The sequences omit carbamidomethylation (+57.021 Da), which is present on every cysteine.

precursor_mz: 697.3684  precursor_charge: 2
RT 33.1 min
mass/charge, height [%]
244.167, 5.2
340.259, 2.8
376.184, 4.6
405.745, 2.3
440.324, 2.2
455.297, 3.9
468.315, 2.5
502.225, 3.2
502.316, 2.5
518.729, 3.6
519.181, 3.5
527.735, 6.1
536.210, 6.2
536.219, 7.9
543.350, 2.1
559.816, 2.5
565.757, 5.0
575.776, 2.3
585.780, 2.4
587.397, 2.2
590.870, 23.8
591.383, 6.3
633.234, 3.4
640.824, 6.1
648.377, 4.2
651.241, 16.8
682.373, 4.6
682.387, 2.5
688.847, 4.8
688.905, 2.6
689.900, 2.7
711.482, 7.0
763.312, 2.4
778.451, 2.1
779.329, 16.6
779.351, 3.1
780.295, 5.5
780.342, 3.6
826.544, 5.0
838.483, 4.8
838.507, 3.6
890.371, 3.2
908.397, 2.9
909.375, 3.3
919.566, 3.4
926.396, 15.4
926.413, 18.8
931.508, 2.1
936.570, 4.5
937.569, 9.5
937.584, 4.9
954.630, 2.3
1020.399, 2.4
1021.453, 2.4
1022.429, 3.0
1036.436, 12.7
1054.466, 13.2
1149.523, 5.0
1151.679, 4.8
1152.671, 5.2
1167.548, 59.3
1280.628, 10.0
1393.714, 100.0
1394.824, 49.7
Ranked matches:
1) LLLQFKDCNDK | confident
Mods: only the fixed ones | Elemental formula: C61H100N16O19S | Calculated mass: 1392.7071 Da | Precursor mass error: +10.8 ppm
Identified fragments: b3 340.26, y3 376.18, a4 440.32, b4 468.32, y8-H2O 2+ 518.73, y4-NH3 519.18, y8 2+ 527.74, y4 536.21, y5-H2O 633.23, y10 2+ 640.82, y5 651.24, precursor-NH3 2+ 688.85, y6 779.33, y7-H2O 908.40, y7-NH3 909.38, y7 926.40, y8-H2O 1036.44, y8 1054.47, y9-H2O 1149.52, y9 1167.55, y10 1280.63, precursor 1393.71

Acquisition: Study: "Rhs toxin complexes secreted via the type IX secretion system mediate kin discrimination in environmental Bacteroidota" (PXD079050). Sampled organism(s): Chryseobacterium nematophagum. Sample conditions: material: culture supernatant (secreted proteins); time: overnight culture; extract: TCA precipitation. Peptides were generated by digestion with trypsin. Run on timsTOF HT.